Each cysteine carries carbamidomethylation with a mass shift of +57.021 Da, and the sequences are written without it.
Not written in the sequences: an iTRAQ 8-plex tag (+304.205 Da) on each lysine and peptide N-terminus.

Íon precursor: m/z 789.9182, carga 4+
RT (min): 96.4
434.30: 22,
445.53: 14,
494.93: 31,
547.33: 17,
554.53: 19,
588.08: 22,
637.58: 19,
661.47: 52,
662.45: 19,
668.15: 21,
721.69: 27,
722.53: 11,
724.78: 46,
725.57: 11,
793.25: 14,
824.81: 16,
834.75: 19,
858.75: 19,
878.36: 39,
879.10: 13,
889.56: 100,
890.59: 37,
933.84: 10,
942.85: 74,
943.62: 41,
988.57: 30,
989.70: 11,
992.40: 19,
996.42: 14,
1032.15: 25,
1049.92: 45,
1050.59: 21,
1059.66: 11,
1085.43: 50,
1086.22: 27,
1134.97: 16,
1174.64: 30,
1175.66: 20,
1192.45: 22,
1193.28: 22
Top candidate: ELNIDVADVESLLVQCILDNTIH[Oxidation]GR
Confidence: toss-up, 60%
Close rivals: none of these (toss-up, 40%)
Precursor neutral mass: 3155.644 Da
Peak identities:
434.30: 22 <b(1)>,
445.53: 14 <n/a>,
494.93: 31 <b(6)++>,
547.33: 17 <b(2)>,
554.53: 19 <n/a>,
588.08: 22 <n/a>,
637.58: 19 <b(9)++>,
661.47: 52 <b(3)>,
662.45: 19 <b(3) isotope>,
668.15: 21 <n/a>,
721.69: 27 <y(12)++>,
722.53: 11 <n/a>,
724.78: 46 <n/a>,
725.57: 11 <n/a>,
793.25: 14 <n/a>,
824.81: 16 <n/a>,
834.75: 19 <y(14)++>,
858.75: 19 <b(13)++>,
878.36: 39 <y(15)++>,
879.10: 13 <n/a>,
889.56: 100 <b(5)>,
890.59: 37 <b(5) isotope>,
933.84: 10 <n/a>,
942.85: 74 <y(16)++>,
943.62: 41 <n/a>,
988.57: 30 <b(6)>,
989.70: 11 <b(6) isotope>,
992.40: 19 <y(17)++>,
996.42: 14 <n/a>,
1032.15: 25 <n/a>,
1049.92: 45 <y(18)++>,
1050.59: 21 <n/a>,
1059.66: 11 <b(7)>,
1085.43: 50 <y(19)++>,
1086.22: 27 <n/a>,
1134.97: 16 <y(20)++>,
1174.64: 30 <b(8)>,
1175.66: 20 <b(8) isotope>,
1192.45: 22 <y(21)++>,
1193.28: 22 <n/a>

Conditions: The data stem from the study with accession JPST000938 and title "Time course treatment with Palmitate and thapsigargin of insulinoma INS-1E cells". Sample species: Rattus rattus. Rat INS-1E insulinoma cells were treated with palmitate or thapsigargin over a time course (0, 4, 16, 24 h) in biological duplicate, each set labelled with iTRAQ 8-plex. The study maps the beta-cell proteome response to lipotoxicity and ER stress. Sample details: material: INS-1E insulinoma cells; strain: INS-1E. Enzyme used for proteolysis: trypsin. The fragmentation method was CID, and the measurements were made on LTQ Orbitrap Velos. Fragment m/z values are accurate only to about 0.5.